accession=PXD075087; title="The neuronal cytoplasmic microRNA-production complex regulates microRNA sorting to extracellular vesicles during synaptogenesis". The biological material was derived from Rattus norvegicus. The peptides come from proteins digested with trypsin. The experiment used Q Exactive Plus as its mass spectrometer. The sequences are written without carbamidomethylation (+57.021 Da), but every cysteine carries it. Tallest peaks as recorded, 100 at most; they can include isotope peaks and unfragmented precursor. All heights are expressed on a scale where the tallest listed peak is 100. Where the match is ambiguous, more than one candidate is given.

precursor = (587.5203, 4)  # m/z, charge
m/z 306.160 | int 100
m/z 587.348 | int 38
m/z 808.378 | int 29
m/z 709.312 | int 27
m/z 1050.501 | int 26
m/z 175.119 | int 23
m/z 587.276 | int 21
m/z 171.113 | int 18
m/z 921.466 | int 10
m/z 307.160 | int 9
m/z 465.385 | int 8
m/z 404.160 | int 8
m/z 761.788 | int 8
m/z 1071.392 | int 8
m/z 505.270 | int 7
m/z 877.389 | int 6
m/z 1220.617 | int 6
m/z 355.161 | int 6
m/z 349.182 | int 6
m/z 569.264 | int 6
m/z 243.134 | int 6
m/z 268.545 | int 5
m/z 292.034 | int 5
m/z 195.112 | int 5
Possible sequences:
1. IGAQSHGDNSCGIEIVCKDMR - 0.90
Chemical formula: C93H155N31O34S3 | Monoisotopic mass: 2346.0515 Da | Precursor error: +0.3 ppm | Intensity explained: 70% | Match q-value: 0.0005
Peak assignments: 175.119 = y1 | 306.160 = y2 | 709.312 = y5 | 355.161 = y5++ | 808.378 = y6 | 921.466 = y7 | 1050.501 = y8 | 1220.617 = y10 | 877.389 = y15++ | 171.113 = b2 | 404.160 = y3-NH3 | 243.134 = internal IE | 307.160 = y2 isotope